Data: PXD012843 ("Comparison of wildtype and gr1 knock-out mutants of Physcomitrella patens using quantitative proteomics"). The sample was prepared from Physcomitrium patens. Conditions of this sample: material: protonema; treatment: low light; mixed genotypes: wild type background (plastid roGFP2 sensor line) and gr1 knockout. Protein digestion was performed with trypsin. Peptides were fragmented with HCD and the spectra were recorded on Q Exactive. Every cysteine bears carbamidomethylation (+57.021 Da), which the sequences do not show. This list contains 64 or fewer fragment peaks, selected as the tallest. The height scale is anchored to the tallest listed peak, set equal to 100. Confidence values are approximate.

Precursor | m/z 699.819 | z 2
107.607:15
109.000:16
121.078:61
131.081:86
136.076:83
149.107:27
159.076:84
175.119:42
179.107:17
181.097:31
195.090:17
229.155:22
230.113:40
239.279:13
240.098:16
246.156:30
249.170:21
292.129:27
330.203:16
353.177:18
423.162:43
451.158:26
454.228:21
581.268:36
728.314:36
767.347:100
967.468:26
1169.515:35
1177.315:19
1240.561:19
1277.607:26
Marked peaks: 175.119 y1+ +R, 581.268 y5+, 767.347 y6+ +W, 967.468 y8+ +SI, 1169.515 y10+ +SD, 1240.561 y11+ +A, 159.076 b2+ +SA, 230.113 b3+ +A, 131.081 a2+, 292.129 int YGA, 136.076 Imm-Y
First choice: SAASDSIWYGADR (99%)
Theoretical neutral mass: 1397.6212 Da
Bonds covered: 6 of 12
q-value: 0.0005
Protein's organism: Physcomitrium patens
Order not shown by the fragments: S1-A2, S4-D5, S6-I7, Y9-D12